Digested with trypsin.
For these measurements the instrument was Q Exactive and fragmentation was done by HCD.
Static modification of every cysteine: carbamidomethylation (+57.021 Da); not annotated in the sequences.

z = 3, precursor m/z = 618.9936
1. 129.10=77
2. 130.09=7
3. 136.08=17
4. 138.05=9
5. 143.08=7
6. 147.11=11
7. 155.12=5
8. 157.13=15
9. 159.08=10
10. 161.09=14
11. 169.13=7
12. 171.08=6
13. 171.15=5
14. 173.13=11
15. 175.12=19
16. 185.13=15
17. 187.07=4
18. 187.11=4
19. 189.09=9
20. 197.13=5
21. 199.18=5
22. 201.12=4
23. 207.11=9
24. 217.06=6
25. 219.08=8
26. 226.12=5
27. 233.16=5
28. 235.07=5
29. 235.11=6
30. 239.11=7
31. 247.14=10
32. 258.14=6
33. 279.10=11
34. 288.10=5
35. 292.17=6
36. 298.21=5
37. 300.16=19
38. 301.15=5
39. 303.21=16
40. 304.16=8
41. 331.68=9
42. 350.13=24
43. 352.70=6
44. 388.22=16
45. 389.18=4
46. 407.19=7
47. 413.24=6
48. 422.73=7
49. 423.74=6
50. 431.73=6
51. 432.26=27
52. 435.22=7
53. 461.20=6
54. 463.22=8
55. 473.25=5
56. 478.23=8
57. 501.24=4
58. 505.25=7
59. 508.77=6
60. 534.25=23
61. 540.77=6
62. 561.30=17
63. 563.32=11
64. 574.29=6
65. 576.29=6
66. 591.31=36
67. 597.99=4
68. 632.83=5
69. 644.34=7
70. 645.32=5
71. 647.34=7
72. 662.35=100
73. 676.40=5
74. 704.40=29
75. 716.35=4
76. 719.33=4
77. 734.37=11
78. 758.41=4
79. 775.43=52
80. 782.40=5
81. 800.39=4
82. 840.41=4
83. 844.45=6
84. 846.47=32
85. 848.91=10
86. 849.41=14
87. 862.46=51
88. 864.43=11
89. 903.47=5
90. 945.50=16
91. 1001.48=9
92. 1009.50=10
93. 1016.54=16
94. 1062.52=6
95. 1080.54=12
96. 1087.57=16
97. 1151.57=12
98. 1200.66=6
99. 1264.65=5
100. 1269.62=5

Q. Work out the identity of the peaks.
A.
147.11 → y1
303.21 → y2
432.26 → y3
561.30 → y4
662.35 → y5
331.68 → y5++
862.46 → y7
431.73 → y7++
1009.50 → y8
505.25 → y8++
1151.57 → y10
576.29 → y10++
1264.65 → y11
632.83 → y11++
782.40 → y14++
292.17 → b2
407.19 → b3
478.23 → b4
591.31 → b5
704.40 → b6
352.70 → b6++
775.43 → b7
388.22 → b7++
846.47 → b8
423.74 → b8++
1080.54 → b10
540.77 → b10++
129.10 → y1-H2O
130.09 → y1-NH3
644.34 → y5-H2O
645.32 → y5-NH3
844.45 → y7-H2O
422.73 → y7-H2O++
945.50 → y8-CH4SO
473.25 → y8-CH4SO++
1016.54 → y9-CH4SO
1087.57 → y10-CH4SO
1200.66 → y11-CH4SO
389.18 → b3-H2O
461.20 → b4-NH3
574.29 → b5-NH3
758.41 → b7-NH3
1062.52 → b10-H2O
563.32 → a5
676.40 → a6
143.08 → AA internal
157.13 → AI-CO internal
159.08 → DA-CO internal
173.13 → SI-CO internal
185.13 → AI internal
187.07 → DA internal
201.12 → SI internal
217.06 → M(ox)S-H2O internal
219.08 → AM(ox) internal
235.07 → M(ox)S internal
279.10 → YD internal
298.21 → AII internal
300.16 → DAI internal
350.13 → YDA internal
413.24 → DAII internal
463.22 → YDAI internal
136.08 → Y immonium

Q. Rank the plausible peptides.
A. KYDAIIAAM(ox)SITEERK
P(correct): 99%

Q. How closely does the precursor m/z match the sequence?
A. Theoretical m/z = 618.9925, thus error = +1.8 ppm.

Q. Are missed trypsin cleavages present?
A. 2 altogether: after K1 and R15.